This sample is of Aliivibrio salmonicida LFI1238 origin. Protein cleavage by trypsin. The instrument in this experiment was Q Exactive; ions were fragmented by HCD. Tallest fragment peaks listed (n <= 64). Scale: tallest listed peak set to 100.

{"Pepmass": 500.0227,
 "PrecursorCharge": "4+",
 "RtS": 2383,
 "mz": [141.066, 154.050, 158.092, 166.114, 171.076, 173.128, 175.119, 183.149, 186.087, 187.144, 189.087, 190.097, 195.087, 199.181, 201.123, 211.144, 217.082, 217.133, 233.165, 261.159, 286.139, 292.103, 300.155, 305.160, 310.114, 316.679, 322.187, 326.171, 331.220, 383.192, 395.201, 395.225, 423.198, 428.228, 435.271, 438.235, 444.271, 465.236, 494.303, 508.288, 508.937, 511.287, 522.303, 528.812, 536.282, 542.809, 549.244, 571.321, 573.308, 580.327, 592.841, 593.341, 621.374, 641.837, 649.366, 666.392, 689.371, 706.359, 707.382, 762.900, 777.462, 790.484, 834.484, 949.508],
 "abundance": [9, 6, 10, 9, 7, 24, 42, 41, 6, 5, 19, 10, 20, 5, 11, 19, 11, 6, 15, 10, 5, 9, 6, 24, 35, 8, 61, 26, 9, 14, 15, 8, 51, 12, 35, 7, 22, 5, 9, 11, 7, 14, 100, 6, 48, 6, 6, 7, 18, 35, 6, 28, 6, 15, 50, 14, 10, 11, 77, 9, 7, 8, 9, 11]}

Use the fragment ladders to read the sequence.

Neutral precursor mass: 1996.062 Da, from m/z 500.0227 at charge 4+.

The y-ion series, read from the C-terminus, with a start of 19.018 (water plus a proton):
y1 175.119: +156.101 = R
y2 322.187: +147.068 = F
y3 435.271: +113.084 = L/I
y4 522.303: +87.032 = S
y5 593.341: +71.038 = A
y? 707.382: +114.041 = perhaps N, or G + G
Step from the last y ion to MH+: 1289.69 = an open gap

b series from the N-terminal end, starting value H+ (1.007):
b2 195.087: +194.080 = a gap that may be G + H (this step gives no order)
b3 310.114: +115.027 = D
b4 423.198: +113.084 = L/I
b5 536.282: +113.084 = L/I
b6 649.366: +113.084 = L/I
b7 777.462: +128.096 = K

The complement of y 707.382 lies 513.23 from b 777.462: an open gap

From these steps alone: [gap 194.080]DLLLK[gap 513.23][gap 114.041]ASLFR. Leu and Ile weigh the same, so both are written L.

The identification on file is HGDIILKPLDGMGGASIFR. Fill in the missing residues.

HG accounts for the 194.080 gap (calc. 194.080).
PLDGM accounts for the 513.23 gap (calc. 513.226).
GG accounts for the 114.041 gap (calc. 114.043).
Calculated mass 1996.056 Da; observed 1996.062 Da.

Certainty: confident
Fragment ions: 158.092 y1-NH3, 173.128 internal SI-CO, 175.119 y1, 183.149 internal PL-CO, 186.087 internal GGA, 195.087 b2, 201.123 internal SI, 211.144 internal PL, 233.165 internal IF-CO, 261.159 internal IF, 286.139 internal GDI, 292.103 b3-H2O, 305.160 y2-NH3, 310.114 b3, 316.679 y6-H2O(2+), 322.187 y2, 326.171 internal PLD, 383.192 internal PLDG, 395.201 a4, 423.198 b4, 435.271 y3, 494.303 b9(2+), 508.288 a5, 522.303 y4, 536.282 b5, 542.809 b10-H2O(2+), 571.321 b11-H2O(2+), 580.327 b11(2+), 593.341 y5, 621.374 a6, 649.366 b6, 689.371 y7-H2O, 707.382 y7, 777.462 b7